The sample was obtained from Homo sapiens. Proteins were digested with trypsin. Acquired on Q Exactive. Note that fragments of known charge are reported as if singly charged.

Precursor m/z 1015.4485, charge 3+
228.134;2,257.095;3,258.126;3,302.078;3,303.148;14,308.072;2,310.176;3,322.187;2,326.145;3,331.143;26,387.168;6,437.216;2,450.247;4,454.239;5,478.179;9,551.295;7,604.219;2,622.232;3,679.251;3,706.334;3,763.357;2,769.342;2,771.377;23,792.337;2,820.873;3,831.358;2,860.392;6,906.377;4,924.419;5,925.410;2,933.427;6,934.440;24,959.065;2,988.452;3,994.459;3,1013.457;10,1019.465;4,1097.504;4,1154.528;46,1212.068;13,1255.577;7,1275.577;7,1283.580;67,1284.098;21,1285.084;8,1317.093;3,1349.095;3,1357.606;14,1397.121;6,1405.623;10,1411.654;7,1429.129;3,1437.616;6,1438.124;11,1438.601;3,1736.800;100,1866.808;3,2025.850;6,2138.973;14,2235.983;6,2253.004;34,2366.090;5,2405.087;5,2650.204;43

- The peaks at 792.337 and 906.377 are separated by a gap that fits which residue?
  For a gap of 114.040, the match is asparagine (N), with residue mass 114.043.

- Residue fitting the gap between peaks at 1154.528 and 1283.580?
  The two peaks differ by 129.052; this matches glutamate (E), residue mass 129.043.

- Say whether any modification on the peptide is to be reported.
  The answer is yes: carbamidomethylation on the N-terminus, carbamidomethylation on C2, oxidation on M3 and carbamidomethylation on C10.

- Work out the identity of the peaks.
  322.187	y2
450.247	y4
551.295	y5
771.377	y7
934.440	y8
1097.504	y9
1154.528	y10
1283.580	y11
1411.654	y12
706.334	y12++
763.357	y13++
1736.800	y15
933.427	y16++
2138.973	y18
2253.004	y19
2366.090	y20
1212.068	y21++
1255.577	y22++
1284.098	y23++
1357.606	y24++
1437.616	y25++
331.143	b2
478.179	b3
622.232	b5
679.251	b6
792.337	b7
906.377	b8
1019.465	b9
860.392	y15-NH3++
924.419	y16-H2O++
2235.983	y19-NH3
2405.087	y21-H2O
1275.577	y23-NH3++
2650.204	y24-CH4SO
1349.095	y24-NH3++
1405.623	y25-CH4SO++
604.219	b5-H2O
303.148	a2
228.134	internal LN
308.072	internal C[+57.0215]M[+15.9949]
326.145	internal PNN
454.239	internal PNNK
1438.124	y25++ 13C

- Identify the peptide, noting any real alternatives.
  * [+57.0215]-LC[+57.0215]M[+15.9949]GSGLNLC[+57.0215]EPNNKEGYYGYTGAFR: fairly confident, 85%
* none of these: doubtful, 15%